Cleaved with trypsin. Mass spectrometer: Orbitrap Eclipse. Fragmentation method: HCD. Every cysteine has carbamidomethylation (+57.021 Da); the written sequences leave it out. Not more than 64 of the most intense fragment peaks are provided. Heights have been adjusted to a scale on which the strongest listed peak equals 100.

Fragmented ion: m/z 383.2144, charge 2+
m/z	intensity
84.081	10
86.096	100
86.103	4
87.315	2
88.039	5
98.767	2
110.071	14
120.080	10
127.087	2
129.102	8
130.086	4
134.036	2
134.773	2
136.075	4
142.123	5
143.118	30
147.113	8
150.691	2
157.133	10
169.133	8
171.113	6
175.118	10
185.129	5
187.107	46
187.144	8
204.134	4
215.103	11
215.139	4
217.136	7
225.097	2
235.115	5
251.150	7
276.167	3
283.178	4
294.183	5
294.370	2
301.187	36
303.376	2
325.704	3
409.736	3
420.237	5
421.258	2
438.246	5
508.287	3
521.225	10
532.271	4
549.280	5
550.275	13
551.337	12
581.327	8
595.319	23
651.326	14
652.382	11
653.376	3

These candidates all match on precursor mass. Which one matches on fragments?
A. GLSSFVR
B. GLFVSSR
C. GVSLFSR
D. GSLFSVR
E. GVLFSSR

The answer is A, GLSSFVR.

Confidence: fairly high
Peak assignments: [(86.096, "immonium L/I"), (120.080, "immonium F"), (143.118, "a2"), (171.113, "b2"), (175.118, "y1"), (421.258, "y3"), (508.287, "y4"), (595.319, "y5")]